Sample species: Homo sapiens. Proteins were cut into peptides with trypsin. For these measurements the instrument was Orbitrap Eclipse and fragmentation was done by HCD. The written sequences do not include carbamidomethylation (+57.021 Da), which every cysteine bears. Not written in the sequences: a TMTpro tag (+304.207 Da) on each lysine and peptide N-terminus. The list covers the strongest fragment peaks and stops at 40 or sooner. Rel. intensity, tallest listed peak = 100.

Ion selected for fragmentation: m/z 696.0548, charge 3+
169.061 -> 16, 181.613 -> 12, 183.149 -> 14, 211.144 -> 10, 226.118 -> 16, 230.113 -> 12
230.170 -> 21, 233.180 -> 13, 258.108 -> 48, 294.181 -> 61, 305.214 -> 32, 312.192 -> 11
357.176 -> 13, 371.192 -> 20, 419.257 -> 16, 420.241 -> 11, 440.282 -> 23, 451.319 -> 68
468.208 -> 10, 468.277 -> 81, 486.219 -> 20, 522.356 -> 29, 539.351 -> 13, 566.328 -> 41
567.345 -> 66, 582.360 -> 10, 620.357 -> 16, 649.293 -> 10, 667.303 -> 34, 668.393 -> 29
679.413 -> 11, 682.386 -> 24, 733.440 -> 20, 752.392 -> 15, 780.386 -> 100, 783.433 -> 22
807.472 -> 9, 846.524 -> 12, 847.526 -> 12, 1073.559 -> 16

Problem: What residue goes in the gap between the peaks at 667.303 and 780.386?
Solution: The spacing comes out at 113.083. That corresponds to leucine or isoleucine (L/I), residue mass 113.084.

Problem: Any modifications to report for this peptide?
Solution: Negative.

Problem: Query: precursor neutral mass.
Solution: From (m/z − 1.00728) × 3 we get 2085.143 Da.

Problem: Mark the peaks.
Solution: {"y(1)": 451.319, "y(2)": 522.356, "y(3)": 682.386, "y(4)": 783.433, "b(1)": 420.241, "b(3)": 667.303, "b(4)": 780.386, "b(3)-H2O": 649.293, "b(7)-H2O": 1073.559, "a(4)": 752.392, "internal PLT-H2O": 294.181, "internal PLT": 312.192, "intact tag": 305.214}

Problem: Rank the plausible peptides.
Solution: DCSLPLTVLTCAK
Confidence: secure
Lower-ranked matches: n/a
Probably mixed in: DTVLLPQTSFPMK, 3+, precursor 695.74. Ions: y(2) 582.360, b(3) 620.357, y(3) 679.413, b(4) 733.440, b(5) 846.524